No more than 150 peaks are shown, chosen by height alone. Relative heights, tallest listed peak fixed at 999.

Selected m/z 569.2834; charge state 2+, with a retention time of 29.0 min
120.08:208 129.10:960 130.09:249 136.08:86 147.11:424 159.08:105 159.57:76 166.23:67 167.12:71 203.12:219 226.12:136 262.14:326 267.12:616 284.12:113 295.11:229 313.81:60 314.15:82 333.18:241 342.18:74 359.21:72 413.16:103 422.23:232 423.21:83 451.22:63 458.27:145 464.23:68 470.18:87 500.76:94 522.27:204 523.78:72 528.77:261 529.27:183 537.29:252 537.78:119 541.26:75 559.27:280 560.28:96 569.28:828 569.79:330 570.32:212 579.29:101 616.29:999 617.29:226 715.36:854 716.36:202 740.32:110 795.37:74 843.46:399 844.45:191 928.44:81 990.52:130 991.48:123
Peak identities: [(120.08, "immonium F"), (129.10, "y1-H2O"), (130.09, "y1-NH3"), (147.11, "y1"), (262.14, "y2"), (267.12, "a2"), (284.12, "int. GPE"), (295.11, "b2"), (333.18, "y3"), (359.21, "b3-CH4SO"), (422.23, "y8^2"), (423.21, "b3"), (458.27, "b4-CH4SO"), (522.27, "b4"), (537.29, "precursor-CH4SO^2"), (537.78, "precursor-CH4SO^2+i"), (541.26, "y5-H2O"), (559.27, "y5"), (560.28, "y5+i"), (569.28, "precursor^2"), (569.79, "precursor^2+i"), (579.29, "b5"), (616.29, "y6"), (617.29, "y6+i"), (715.36, "y7"), (716.36, "y7+i"), (843.46, "y8"), (990.52, "y9")]
Possible peptides: {"M(ox)FKVGPEADK": "99%"}
Mods: oxidation on M1 | Calculated mass: 1136.5536 Da | Mass error: -1.2 ppm | Intensity explained: 77% | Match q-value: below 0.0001 | Protein match: Fibrinogen gamma chain (FGG, P02679) | Protein's organism: Homo sapiens

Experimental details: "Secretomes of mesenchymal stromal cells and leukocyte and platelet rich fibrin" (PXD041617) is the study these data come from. Sampled organism(s): Homo sapiens. Conditions of this sample: material: L-PRF conditioned medium; extract: conditioned medium, 3 kDa ultrafiltration. The enzyme used for digestion was trypsin. Instrument: LTQ Orbitrap Elite, HCD.